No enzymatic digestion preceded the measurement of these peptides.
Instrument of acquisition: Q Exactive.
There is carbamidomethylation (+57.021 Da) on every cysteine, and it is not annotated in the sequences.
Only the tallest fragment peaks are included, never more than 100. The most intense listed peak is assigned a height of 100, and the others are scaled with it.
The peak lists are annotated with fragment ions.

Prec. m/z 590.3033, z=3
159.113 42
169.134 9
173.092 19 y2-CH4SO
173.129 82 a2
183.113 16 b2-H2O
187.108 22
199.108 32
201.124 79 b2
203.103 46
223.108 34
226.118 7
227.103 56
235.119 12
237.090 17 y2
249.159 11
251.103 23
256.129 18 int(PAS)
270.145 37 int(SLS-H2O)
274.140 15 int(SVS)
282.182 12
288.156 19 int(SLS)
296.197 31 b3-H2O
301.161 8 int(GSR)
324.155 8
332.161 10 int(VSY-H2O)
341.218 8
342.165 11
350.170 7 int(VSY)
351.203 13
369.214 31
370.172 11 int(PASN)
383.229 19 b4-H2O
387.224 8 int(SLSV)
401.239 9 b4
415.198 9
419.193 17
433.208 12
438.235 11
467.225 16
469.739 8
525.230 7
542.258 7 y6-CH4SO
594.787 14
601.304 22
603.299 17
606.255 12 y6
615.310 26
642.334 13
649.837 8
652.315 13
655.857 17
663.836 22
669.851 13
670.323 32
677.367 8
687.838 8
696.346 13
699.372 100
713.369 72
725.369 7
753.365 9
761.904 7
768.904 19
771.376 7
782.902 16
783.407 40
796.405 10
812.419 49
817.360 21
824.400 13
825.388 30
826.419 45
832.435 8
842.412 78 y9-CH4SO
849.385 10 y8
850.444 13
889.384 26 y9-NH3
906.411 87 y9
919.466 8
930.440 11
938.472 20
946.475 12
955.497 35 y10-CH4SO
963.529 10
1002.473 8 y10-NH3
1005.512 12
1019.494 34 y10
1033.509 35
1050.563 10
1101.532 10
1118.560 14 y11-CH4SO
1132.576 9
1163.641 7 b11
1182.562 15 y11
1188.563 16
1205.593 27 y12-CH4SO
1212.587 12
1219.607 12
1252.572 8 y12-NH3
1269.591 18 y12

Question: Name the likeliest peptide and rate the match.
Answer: ISLSVSYIGSRPASNM[Oxidation]A
ID confidence: 99%

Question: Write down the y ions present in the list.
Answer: y2, y6, y8, y9, y10, y11 and y12.

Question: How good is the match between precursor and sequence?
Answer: Taking 590.3015 as the calculated m/z, the error equals +3.1 ppm.